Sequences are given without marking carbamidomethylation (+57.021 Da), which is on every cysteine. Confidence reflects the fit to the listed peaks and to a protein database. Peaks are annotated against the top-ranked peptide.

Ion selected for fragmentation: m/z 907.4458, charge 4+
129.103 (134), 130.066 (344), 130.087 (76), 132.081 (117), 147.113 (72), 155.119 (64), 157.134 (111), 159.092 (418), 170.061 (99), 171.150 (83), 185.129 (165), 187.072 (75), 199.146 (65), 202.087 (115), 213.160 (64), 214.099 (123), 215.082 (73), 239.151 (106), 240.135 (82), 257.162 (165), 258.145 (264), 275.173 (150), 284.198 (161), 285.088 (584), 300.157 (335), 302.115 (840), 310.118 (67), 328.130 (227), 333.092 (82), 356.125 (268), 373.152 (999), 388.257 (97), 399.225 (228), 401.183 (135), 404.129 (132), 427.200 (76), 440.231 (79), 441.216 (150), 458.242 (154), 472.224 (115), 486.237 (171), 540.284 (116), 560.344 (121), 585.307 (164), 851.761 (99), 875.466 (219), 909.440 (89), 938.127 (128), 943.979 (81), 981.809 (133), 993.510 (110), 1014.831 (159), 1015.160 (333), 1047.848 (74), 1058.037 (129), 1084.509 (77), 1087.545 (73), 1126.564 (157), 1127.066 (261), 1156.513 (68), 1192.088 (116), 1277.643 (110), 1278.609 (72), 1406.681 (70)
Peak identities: y1-H2O at 129.103, y1-NH3 at 130.087, y1 at 147.113, internal AL-CO at 157.134, imm W at 159.092, internal VV-CO at 171.150, internal AL at 185.129, internal DA at 187.072, internal VV at 199.146, internal LV at 213.160, y2-H2O at 257.162, y2-NH3 at 258.145, y2 at 275.173, internal ALV at 284.198, internal DAL at 300.157, b2 at 302.115, b3 at 373.152, y3 at 388.257, internal DALV at 399.225, a4 at 458.242, b4 at 486.237, y5 at 560.344, b5 at 585.307, y22+++ at 851.761, y7 at 875.466, y25+++ at 938.127, y16++ at 943.979, y26+++ at 981.809, y17++ at 993.510, y27+++ at 1014.831, y27+++ isotope at 1015.160, y28+++ at 1047.848, y18++ at 1058.037, y9 at 1087.545, y19++ at 1126.564, y19++ isotope at 1127.066, y20++ at 1192.088, y25++ at 1406.681
Peptide call: WDALVVMSGDGLMHEVVNGLMERPDWETAIQK, probability 0.99
Molecular formula: C159H248N42O49S3; Calculated monoisotopic mass: 3625.7367 Da; Error: +4.8 ppm; Explained intensity: 67%; Backbone bonds with an ion: 18 of 31; Protein match: Sphingosine kinase 1 (SPHK1, Q9NYA1); Residues: 72-103; Residues the ladder does not order: W1-D2, S8-D10, G11-L12, V17-R23, P24-D25, W26-E27, T28-A29

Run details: The sample was prepared from Homo sapiens. Enzymatic digestion was performed using trypsin. Fragmented using HCD.